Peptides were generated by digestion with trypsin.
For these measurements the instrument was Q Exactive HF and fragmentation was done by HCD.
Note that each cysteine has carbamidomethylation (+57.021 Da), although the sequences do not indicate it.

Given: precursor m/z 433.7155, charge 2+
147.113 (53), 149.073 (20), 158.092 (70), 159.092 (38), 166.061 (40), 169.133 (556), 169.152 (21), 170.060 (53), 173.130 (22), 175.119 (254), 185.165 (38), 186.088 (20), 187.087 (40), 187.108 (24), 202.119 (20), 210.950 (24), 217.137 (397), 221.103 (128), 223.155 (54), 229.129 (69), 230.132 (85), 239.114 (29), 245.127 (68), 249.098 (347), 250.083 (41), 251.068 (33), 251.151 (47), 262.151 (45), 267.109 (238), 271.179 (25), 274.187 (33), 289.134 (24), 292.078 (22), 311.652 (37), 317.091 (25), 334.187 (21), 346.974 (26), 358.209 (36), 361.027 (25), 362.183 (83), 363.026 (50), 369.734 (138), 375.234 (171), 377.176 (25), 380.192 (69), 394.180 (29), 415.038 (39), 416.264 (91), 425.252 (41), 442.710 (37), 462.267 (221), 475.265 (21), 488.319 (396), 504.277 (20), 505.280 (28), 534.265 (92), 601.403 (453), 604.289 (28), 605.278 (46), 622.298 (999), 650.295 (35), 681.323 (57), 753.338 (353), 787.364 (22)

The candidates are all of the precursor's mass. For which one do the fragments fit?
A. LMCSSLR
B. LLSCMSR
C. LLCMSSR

A, that is, LMCSSLR. b and y ions that find a matching peak: 7 for A, 5 for B and 5 for C.

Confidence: high, 98%
Interpreted peaks: {"y1": 175.119, "y3": 375.234, "y4": 462.267, "y5": 622.298, "y5^2": 311.652, "y6": 753.338, "y6^2": 377.176, "y1-17": 158.092, "y2-17": 271.179, "y3-17": 358.209, "y5-18": 604.289, "a2": 217.137, "internal MC": 292.078}